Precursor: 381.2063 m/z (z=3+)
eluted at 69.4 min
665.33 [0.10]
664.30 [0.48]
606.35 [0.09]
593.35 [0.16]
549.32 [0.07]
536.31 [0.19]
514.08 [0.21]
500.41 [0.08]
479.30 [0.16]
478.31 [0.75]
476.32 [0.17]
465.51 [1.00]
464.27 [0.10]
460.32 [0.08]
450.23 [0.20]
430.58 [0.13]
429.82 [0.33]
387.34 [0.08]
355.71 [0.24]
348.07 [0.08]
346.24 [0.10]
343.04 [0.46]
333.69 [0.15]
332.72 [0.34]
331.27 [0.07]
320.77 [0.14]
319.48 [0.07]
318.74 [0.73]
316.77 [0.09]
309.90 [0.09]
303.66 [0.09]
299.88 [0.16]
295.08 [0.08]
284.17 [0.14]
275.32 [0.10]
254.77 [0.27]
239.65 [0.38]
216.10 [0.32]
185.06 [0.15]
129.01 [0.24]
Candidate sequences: {"DVHALGALSKM": "99%"}
PTMs: none
Error: +0.8 ppm
Intensity explained: 42%
Backbone bonds with an ion: 5 of 10
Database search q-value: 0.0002
Protein match: Alanine--tRNA ligase (ala1, O13914)
Protein positions: 477-487
Species: Schizosaccharomyces pombe
Precursor neutral mass: 1140.597 Da
Fragment annotation: y4^2 at 239.65; y5^2 at 275.32; y6^2 at 303.66; b7^2 at 332.72; y10^3 at 343.04; y4-18 at 460.32; y9^2 at 464.27; y4 at 478.31; y4 isotope at 479.30; y10^2 at 514.08; b5 at 536.31; y5 at 549.32; b6 at 593.35; y6 at 606.35; b7 at 664.30; b7 isotope at 665.33

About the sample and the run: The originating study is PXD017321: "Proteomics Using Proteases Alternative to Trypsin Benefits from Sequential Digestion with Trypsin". Organism: Schizosaccharomyces pombe OY26. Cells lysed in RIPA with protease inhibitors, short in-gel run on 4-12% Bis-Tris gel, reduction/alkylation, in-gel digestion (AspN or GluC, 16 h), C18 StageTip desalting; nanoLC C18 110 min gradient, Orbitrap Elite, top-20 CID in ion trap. Sample conditions: strain: oy26; material: whole cell lysate; extract: in-gel digest with AspN. The peptides come from proteins digested with Asp-N. Instrument used: LTQ Orbitrap Elite. Fragmentation used: CID. Low-resolution MS/MS; allow 0.5 m/z on fragment masses.